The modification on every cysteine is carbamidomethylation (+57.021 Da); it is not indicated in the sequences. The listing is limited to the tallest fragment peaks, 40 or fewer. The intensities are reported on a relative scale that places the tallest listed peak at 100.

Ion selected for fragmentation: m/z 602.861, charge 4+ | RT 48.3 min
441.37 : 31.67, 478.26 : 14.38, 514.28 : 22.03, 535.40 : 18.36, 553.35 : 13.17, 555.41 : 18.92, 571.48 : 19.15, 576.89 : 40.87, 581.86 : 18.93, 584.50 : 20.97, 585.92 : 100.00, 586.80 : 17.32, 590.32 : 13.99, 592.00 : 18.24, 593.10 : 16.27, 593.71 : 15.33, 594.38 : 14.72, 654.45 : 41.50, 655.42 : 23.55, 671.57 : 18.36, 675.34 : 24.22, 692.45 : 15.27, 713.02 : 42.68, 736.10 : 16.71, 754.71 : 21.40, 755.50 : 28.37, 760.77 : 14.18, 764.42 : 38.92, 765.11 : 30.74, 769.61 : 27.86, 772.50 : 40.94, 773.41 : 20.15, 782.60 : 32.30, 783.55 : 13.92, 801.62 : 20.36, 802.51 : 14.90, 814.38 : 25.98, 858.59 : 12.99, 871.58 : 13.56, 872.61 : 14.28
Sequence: VERGIVKVGEEVEIVGIRPTTK
Probability correct: 0.99
Competing matches: none close
Explained intensity: 50%
Bonds covered: 9 of 21
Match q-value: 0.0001
Observed mass: 2407.415 Da
Residues whose order the peaks leave open: V1-I5, E11-E13, G16-K22
Matched peaks: 585.92 is y(16)³⁺; 713.02 is b(13)²⁺; 654.45 is b(6); 772.50 is y(7); 764.42 is y(14)²⁺; 782.60 is b(7); 441.37 is b(8)²⁺; 769.61 is b(14)²⁺; 655.42 is b(6) isotope; 773.41 is y(7) isotope; 555.41 is b(5); 671.57 is y(12)²⁺; 736.10 is y(13)²⁺; 783.55 is b(7) isotope; 871.58 is y(8)

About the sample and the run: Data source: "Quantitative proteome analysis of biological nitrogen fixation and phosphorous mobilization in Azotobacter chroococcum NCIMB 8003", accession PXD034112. The sample: organism: Azotobacter chroococcum; strain: NCIMB 8003; material: cells. Digested with trypsin. Data were collected with CID fragmentation on Orbitrap Fusion. Fragment masses are of low resolution, good to about 0.5 m/z.